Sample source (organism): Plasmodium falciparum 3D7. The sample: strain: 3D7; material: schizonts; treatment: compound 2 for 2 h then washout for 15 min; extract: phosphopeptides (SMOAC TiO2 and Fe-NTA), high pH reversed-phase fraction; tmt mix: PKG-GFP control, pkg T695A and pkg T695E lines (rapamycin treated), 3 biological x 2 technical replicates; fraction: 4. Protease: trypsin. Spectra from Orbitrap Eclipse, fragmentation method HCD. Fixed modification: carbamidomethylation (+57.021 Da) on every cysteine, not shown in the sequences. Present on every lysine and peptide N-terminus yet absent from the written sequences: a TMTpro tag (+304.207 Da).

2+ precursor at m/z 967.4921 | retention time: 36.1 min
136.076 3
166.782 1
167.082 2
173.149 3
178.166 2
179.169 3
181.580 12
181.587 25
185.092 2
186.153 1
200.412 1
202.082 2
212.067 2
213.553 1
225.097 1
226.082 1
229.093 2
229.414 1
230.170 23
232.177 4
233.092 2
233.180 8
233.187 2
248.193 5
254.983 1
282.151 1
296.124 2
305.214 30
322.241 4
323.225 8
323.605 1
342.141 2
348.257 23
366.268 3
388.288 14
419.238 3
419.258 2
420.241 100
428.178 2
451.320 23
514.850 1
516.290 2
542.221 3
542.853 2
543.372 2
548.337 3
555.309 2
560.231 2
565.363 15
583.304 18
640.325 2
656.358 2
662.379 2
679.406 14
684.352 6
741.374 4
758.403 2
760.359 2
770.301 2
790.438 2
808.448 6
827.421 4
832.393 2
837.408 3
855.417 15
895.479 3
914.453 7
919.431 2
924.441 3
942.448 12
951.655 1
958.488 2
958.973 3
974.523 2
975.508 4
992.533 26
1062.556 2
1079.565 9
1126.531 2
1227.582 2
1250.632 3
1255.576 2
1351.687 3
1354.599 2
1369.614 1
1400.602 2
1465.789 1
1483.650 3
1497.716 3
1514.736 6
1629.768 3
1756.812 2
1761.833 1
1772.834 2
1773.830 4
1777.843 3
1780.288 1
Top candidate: N(deam)YTGNSPSENNK
Probability correct: 0.99
Modified residues: deamidation on N1; Chemical formula: C69[13C]14H130N18[15N]4O30; Calculated monoisotopic mass: 1932.9674 Da; Error: +1.1 ppm; Explained intensity: 63%; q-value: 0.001; Source protein: Merozoite surface protein 1 (MSP1, Q8I0U8); Position in protein: 1215-1226; Precursor neutral mass: 1932.970 Da; Stretches of unproven order: none
Annotation: immonium Y 136.076, internal SP-H2O 167.082, internal SP 185.092, internal NS 202.082, internal NN 229.093, tag ion 305.214, b1 420.241, internal PSEN 428.178, y1 451.320, internal PSENN 542.221, y2-NH3 548.337, a2 555.309, y2 565.363, b2 583.304, a3 656.358, y3-NH3 662.379, y3 679.406, b3 684.352, b4 741.374, y4-H2O 790.438, y4 808.448, a5 827.421, b5-H2O 837.408, b5 855.417, y5 895.479, a6 914.453, b6-H2O 924.441, b6 942.448, precursor-H2O++ 958.488, precursor-NH3++ 958.973, y6-H2O 974.523, y6-NH3 975.508, y6 992.533, y7 1079.565, b8 1126.531, a9 1227.582, y9 1250.632, b9 1255.576, y10 1351.687, b10 1369.614, b11 1483.650, y11-NH3 1497.716, y11 1514.736